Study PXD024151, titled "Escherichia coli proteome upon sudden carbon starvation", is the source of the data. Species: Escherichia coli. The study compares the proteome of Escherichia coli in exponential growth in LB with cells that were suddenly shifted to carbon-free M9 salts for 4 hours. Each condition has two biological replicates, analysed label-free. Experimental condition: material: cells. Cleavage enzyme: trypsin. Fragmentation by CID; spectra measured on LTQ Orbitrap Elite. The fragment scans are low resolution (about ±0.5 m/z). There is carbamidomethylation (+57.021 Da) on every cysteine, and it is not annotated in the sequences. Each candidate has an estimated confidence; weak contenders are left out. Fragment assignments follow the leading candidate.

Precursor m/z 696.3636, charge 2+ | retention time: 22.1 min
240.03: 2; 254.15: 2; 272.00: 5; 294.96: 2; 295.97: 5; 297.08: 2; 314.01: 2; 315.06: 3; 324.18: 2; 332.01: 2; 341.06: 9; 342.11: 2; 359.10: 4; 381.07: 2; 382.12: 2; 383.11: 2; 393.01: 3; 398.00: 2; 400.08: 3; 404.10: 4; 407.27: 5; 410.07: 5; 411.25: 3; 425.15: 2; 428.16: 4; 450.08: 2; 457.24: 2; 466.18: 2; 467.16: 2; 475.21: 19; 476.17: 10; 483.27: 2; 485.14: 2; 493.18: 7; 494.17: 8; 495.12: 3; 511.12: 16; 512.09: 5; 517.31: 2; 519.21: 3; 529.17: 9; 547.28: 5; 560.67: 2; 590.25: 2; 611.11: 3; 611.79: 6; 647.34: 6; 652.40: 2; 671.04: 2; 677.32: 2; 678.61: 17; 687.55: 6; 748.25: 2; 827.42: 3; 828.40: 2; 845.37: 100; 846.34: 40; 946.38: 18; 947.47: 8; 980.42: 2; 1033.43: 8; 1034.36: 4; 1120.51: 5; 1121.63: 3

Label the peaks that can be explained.
404.10 -> y3, 475.21 -> y4, 590.25 -> y5, 647.34 -> y6, 748.25 -> y7, 845.37 -> y8, 946.38 -> y9, 1033.43 -> y10, 517.31 -> y10^2, 1120.51 -> y11, 560.67 -> y11^2, 272.00 -> b3, 359.10 -> b4, 547.28 -> b6, 457.24 -> y4-H2O, 827.42 -> y8-H2O, 254.15 -> b3-H2O, 341.06 -> b4-H2O, 428.16 -> b5-H2O, 529.17 -> b6-H2O, 519.21 -> a6, 846.34 -> y8 isotope, 947.47 -> y9 isotope, 1034.36 -> y10 isotope, 1121.63 -> y11 isotope

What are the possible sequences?
1) GLTSSTPTGDATKR	0.99

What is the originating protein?
Acyl-coenzyme A dehydrogenase (fadE, Q8X7R2), residues 561 to 574.

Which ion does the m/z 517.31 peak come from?
The identity of the m/z 517.31 peak is y10^2: the last 10 residues (STPTGDATKR), charge 2+.

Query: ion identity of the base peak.
The peak at m/z 845.37 is y8: the last 8 residues (PTGDATKR), charge 1+.